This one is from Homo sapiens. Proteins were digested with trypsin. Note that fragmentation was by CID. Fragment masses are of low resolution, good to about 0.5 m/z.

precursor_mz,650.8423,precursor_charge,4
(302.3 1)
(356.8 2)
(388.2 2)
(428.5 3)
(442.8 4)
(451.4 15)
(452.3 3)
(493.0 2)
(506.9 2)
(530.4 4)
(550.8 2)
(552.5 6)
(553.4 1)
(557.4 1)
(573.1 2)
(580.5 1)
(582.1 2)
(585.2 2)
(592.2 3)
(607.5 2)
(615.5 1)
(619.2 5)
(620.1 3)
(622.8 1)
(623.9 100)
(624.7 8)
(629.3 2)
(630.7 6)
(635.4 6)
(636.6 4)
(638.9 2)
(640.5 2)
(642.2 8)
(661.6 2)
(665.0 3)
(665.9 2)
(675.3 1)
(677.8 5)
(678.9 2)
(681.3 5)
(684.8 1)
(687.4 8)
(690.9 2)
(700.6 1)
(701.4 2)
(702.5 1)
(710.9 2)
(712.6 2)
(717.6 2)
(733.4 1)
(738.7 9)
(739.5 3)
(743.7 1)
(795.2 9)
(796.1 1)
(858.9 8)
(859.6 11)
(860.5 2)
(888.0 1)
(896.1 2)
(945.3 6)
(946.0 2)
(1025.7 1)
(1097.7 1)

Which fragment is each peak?
451.4 (y1), 452.3 (y1 M+1), 506.9 (y6^2), 552.5 (y2), 553.4 (y2 M+1), 665.0 (b8^2), 738.7 (b9^2), 795.2 (b10^2), 858.9 (y12^2 or b11^2), 945.3 (b13^2)

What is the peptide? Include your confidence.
{"(+304.21)-YYRPTEVDFLQGDC(+57.02)TK(+304.21)": 0.99}

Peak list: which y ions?
y1, y2 and y6.